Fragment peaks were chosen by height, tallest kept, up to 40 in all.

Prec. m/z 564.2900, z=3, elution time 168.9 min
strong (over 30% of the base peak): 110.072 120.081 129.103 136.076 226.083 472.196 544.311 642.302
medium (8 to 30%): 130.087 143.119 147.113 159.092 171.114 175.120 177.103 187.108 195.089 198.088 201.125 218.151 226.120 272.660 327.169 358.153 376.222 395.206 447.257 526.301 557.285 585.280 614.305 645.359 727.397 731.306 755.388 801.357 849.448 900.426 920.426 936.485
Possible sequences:
  HGYNIGLSGFTPAGTAK: almost certain, 99%
Chemical formula: C76H115N21O23
Monoisotopic mass: 1689.8475 Da
Precursor error: +0.4 ppm
Backbone bonds with an ion: 13 of 16
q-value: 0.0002
Order taken from the database: H1-G2, G9-F10, G14-T15
Peak labels: immonium H 110.072, immonium F 120.081, y1-H2O 129.103, y1-NH3 130.087, immonium Y 136.076, int IG-CO 143.119, y1 147.113, int IG 171.114, b2 195.089, y2-NH3 201.125, y2 218.151, int PAG 226.120, y6++ 272.660, int TPAG 327.169, b3 358.153, y4 376.222, y5 447.257, b4 472.196, y6-H2O 526.301, y6 544.311, a5 557.285, b5 585.280, a6 614.305, b6 642.302, y7 645.359, b7 755.388, y9 849.448, y10 936.485

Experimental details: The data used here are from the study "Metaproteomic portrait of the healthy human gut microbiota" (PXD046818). The sample: organism: human gut metagenome; material: feces; clinical group: healthy. Cleaved with trypsin. Instrument = orbitrap; fragmentation = HCD.